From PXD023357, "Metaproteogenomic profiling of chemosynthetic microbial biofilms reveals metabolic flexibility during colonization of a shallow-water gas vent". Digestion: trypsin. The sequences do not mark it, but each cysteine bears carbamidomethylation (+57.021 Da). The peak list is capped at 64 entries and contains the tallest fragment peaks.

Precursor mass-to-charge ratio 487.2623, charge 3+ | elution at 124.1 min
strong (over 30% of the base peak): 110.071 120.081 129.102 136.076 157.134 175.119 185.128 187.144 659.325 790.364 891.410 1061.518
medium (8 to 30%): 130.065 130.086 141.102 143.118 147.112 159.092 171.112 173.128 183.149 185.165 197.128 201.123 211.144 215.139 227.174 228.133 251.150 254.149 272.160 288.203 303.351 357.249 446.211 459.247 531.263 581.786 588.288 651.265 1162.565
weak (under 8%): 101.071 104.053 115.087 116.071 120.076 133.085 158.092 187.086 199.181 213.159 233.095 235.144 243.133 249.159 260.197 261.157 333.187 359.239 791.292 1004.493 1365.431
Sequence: IALTGLTMAEHFR (0.99)
PTMs: none
Theoretical neutral mass: 1458.7653 Da
Error: -0.2 ppm
Bond coverage: 10 of 12
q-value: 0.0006
Neutral mass: 1458.765 Da
Marked peaks: imm(M) = 104.053 | imm(H) = 110.071 | imm(F) = 120.081 | internal GL-28 = 143.118 | a(2) = 157.134 | y(1)-17 = 158.092 | internal GL = 171.112 | y(1) = 175.119 | b(2) = 185.128 | internal LT-28 = 187.144 | internal LT-18 = 197.128 | internal LT = 215.139 | internal TM = 233.095 | internal LTG-18 = 254.149 | internal LTG = 272.160 | y(7)^2 = 446.211 | y(3) = 459.247 | y(9)^2 = 531.263 | y(10)^2 = 581.786 | y(4) = 588.288 | y(5) = 659.325 | y(6) = 790.364 | y(7) = 891.410 | y(8) = 1004.493 | y(9) = 1061.518 | y(10) = 1162.565